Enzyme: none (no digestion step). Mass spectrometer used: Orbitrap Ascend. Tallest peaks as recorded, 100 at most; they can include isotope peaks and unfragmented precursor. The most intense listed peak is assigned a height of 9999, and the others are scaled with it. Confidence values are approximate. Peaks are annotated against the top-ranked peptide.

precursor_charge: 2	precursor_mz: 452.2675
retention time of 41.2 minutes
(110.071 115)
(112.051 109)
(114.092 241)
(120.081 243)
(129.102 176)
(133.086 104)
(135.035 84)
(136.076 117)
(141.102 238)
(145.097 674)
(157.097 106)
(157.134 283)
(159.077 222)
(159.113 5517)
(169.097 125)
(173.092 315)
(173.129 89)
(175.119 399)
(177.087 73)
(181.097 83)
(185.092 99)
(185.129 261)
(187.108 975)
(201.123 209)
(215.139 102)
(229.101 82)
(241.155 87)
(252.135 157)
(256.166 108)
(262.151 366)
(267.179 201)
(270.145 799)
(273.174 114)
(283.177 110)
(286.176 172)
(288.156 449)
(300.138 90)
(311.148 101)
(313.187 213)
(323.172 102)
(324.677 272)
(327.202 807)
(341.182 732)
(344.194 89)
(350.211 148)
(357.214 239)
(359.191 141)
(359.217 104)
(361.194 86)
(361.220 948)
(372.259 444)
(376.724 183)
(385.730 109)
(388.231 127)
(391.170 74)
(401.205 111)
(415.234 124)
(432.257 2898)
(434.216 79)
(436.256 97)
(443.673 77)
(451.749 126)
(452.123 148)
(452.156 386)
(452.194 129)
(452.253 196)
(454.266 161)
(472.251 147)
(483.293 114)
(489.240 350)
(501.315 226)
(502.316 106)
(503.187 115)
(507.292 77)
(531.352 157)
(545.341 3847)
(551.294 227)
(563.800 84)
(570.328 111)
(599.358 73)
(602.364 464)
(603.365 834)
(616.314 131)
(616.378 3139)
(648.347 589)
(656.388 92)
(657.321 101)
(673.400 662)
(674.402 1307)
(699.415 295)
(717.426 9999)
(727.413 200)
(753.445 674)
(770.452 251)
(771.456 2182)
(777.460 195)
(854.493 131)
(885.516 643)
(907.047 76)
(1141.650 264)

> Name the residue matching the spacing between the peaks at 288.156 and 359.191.
The separation is 71.035, consistent with alanine (A) at residue mass 71.037.

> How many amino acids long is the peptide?
9 amino acid residues.

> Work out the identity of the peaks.
y1 +R	175.119
y2 +S	262.151
y3 +V	361.220
y4 +A	432.257
y5 +L	545.341
y5++	273.174
y6 +A	616.378
y7 +T	717.426
y7++	359.217
b2 +SV	187.108
b3 +T	288.156
b4 +A	359.191
y3-NH3	344.194
y4-NH3	415.234
y6-NH3	599.358
y7-H2O	699.415
y7-H2O++	350.211
b2-H2O	169.097
b3-H2O	270.145
b4-H2O	341.182
b5-H2O	454.266
a2	159.113
internal TA-CO	145.097
internal AL-CO	157.134
internal TA	173.092
internal VT-CO	173.129
internal AL	185.129
internal VT	201.123
internal ALA	256.166
internal TAL	286.176
internal TALA	357.214

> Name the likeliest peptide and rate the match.
SVTALAVSR
Confidence: 99%
Apparently also in the isolation window: MPATLARAA, 2+, precursor 451.25. Ions: b2 229.101, b3 300.138, y4 388.231, y5 501.315, y6 602.364, y7 673.400, y8 770.452